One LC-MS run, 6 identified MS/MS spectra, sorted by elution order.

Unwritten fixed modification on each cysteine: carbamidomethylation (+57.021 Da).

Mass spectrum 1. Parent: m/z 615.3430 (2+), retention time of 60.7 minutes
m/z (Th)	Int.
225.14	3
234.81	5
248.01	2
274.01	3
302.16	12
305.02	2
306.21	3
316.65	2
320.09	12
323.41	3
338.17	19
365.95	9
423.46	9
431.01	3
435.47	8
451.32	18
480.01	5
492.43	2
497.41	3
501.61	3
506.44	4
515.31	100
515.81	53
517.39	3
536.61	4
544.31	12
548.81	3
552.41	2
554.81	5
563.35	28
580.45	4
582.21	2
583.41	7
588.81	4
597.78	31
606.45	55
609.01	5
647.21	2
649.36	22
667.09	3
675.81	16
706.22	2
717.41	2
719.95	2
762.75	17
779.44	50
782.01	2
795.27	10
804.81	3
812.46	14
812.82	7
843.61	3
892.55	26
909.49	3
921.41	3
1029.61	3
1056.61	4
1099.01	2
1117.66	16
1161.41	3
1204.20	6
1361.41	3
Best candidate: ISHIESGAIFR
Chance of being right: 0.99
Chemical formula: C55H88N16O16
Theoretical neutral mass: 1228.6564 Da
Error: +12.2 ppm
Cleavages seen: 7 of 10
Precursor neutral mass: 1228.671 Da
Order taken from the database: I1-S2, I9-R11
Assigned peaks:
y3: 435.47
y4: 506.44
y5: 563.35
y7: 779.44
y8: 892.55
y9: 1029.61
y9^2: 515.31
b3: 338.17
b4: 451.32
b5: 580.45
b3-H2O: 320.09
b6-H2O: 649.36
p-H2O^2: 606.45

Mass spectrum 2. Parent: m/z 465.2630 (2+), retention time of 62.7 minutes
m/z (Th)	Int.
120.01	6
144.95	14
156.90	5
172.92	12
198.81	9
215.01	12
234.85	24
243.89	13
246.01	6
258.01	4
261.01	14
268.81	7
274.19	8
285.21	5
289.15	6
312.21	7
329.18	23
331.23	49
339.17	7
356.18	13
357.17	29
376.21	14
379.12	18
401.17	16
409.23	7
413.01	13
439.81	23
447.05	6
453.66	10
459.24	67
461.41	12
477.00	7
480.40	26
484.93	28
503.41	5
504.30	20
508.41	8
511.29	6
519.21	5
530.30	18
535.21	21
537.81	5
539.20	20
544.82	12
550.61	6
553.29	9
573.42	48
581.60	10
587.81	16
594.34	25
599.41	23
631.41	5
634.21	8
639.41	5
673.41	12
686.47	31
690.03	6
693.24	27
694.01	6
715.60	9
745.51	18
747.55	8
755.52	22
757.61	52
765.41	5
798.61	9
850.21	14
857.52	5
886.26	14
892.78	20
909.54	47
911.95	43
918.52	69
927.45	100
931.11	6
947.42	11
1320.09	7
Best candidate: TAALLEGVR
Chance of being right: 0.95
Chemical formula: C40H72N12O13
Theoretical neutral mass: 928.5342 Da
Error: -24.4 ppm
Cleavages seen: 6 of 8
Precursor neutral mass: 928.511 Da
Order taken from the database: T1-A2, L5-E6
Assigned peaks:
y2: 274.19
y3: 331.23
y5: 573.42
y6: 686.47
y7: 757.61
b4: 357.17
b6: 599.41
b8: 755.52
b4-H2O: 339.17
b7-NH3: 639.41

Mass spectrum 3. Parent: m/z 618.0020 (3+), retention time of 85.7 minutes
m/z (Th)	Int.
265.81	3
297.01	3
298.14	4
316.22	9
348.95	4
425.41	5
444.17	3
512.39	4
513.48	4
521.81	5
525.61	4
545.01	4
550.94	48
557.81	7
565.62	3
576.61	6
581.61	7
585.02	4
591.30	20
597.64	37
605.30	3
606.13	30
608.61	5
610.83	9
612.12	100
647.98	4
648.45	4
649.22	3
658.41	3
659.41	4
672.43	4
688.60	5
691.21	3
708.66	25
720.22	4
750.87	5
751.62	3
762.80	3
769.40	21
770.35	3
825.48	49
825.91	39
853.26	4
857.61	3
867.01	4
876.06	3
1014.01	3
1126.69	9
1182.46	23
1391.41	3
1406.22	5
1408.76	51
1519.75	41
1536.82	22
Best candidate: TTIQNIADGGANAIVEHK
Chance of being right: 0.99
Chemical formula: C78H130N24O28
Theoretical neutral mass: 1850.9486 Da
Error: +19.2 ppm
Cleavages seen: 10 of 17
Precursor neutral mass: 1850.984 Da
Order taken from the database: A7-D8, G9-A11, A13-I14, V15-K18
Assigned peaks:
y4: 512.39
y6^2: 348.95
y12^2: 591.30
y13^2: 647.98
y14: 1408.76
y15: 1536.82
y16^2: 825.48
y16^3: 550.94
y17^2: 876.06
b3: 316.22
b4: 444.17
b8: 857.61
b11^2: 521.81
y15-NH3: 1519.75
y17-H2O^2: 867.01
b3-H2O: 298.14
b13-H2O^2: 605.30
b13-NH3^2: 606.13
p-H2O^3: 612.12

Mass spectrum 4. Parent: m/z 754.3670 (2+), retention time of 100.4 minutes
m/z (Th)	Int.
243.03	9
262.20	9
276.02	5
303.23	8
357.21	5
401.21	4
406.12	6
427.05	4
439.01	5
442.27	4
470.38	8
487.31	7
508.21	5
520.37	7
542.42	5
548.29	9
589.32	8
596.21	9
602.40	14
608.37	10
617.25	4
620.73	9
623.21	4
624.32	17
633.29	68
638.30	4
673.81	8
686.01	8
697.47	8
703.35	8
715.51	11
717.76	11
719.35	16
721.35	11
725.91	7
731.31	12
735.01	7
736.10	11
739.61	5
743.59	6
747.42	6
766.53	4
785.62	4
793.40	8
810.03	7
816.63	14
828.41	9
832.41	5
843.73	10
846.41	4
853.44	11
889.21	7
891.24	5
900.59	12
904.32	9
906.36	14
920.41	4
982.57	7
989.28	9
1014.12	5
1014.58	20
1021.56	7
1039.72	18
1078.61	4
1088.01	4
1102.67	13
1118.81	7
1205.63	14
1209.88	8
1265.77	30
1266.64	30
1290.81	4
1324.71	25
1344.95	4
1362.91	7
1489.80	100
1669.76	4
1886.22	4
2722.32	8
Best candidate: IEYSDGQLDALGVK
Chance of being right: 0.99
Chemical formula: C66H106N16O24
Theoretical neutral mass: 1506.7566 Da
Error: -24.6 ppm
Cleavages seen: 9 of 13
Precursor neutral mass: 1506.719 Da
Order taken from the database: I1-E2, A10-L11, G12-K14
Assigned peaks:
y3: 303.23
y5: 487.31
y6: 602.40
y7: 715.51
y8: 843.73
y9: 900.59
y10^2: 508.21
y11: 1102.67
y12: 1265.77
y12^2: 633.29
b2: 243.03
b5: 608.37
b7: 793.40
b8: 906.36
b9: 1021.56
b11: 1205.63
y5-NH3: 470.38
y7-H2O: 697.47
y12-H2O^2: 624.32
y12+i: 1266.64

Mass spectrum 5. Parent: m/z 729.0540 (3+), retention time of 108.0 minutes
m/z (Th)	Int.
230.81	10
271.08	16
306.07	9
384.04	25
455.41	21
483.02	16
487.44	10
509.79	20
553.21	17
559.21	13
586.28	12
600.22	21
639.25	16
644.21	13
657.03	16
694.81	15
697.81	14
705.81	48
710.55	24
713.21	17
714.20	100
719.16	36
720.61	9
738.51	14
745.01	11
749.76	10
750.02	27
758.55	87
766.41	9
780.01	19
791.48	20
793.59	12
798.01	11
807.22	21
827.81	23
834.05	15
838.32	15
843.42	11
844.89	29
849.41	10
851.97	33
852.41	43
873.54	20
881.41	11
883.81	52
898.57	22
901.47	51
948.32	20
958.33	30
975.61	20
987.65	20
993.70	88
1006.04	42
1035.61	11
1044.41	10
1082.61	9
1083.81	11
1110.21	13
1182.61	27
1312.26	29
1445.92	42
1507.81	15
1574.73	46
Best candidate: AQAIVQSVTHYNDPEILMR
Chance of being right: 0.99
Chemical formula: C95H153N27O30S
Theoretical neutral mass: 2184.0997 Da
Error: +18.5 ppm
Cleavages seen: 15 of 18
Precursor neutral mass: 2184.140 Da
Order taken from the database: A1-Q2, S7-V8, P14-E15
Assigned peaks:
y2: 306.07
y6: 758.55
y7: 873.54
y8: 987.65
y11^2: 694.81
y13: 1574.73
y14^2: 852.41
y15^2: 901.47
y16^2: 958.33
y16^3: 639.25
y17^2: 993.70
b3: 271.08
b4: 384.04
b9: 898.57
b10: 1035.61
b11^2: 600.22
b12^2: 657.03
b13^2: 714.20
b15^2: 827.81
b16^2: 883.81
b18^2: 1006.04
a5: 455.41

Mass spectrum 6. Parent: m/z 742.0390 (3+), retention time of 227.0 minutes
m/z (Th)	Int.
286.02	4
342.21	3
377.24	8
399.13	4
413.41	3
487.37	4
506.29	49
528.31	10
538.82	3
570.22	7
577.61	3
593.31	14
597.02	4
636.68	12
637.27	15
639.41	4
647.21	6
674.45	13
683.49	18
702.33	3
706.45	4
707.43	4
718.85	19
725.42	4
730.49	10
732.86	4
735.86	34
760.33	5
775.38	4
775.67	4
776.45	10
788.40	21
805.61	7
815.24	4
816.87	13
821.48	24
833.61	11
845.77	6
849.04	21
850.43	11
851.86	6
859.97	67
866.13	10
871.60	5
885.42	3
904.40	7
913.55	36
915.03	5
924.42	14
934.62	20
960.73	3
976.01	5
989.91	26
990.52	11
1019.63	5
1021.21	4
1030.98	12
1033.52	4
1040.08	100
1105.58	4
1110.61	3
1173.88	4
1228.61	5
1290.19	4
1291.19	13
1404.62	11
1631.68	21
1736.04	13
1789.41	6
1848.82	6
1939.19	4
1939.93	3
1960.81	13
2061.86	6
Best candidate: ADVIEFIANMSVLDLSEMVK
Chance of being right: 0.99
Chemical formula: C98H162N22O32S2
Theoretical neutral mass: 2223.1167 Da
Error: -9.7 ppm
Cleavages seen: 15 of 19
Precursor neutral mass: 2223.095 Da
Order taken from the database: A1-D2, N9-S11, V19-K20
Assigned peaks:
y3: 377.24
y4: 506.29
y5: 593.31
y6: 706.45
y7: 821.48
y8: 934.62
y9: 1033.52
y12^2: 683.49
y13^2: 718.85
y14^2: 775.67
y15^2: 849.04
y16^2: 913.55
y18^2: 1019.63
b3: 286.02
b4: 399.13
b5: 528.31
b7: 788.40
b13^2: 702.33
b15^2: 816.87
b16^2: 859.97
b17^2: 924.42
b18^2: 989.91
y12-H2O^2: 674.45
b12-H2O^2 or b12-NH3^2: 637.27
b19-H2O^2 or b19-NH3^2: 1030.98
p-H2O^3: 735.86

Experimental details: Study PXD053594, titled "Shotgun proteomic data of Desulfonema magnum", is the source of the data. The sample material stems from Desulfonema magnum str. Montpellier. Experimental condition: material: cells; medium: propionate; extract: whole-cell lysate, in-solution tryptic digest (shotgun). The peptides come from proteins digested with trypsin. The spectra were recorded on Bruker Daltonics amaZon series. Fragment tolerance: 0.5 m/z.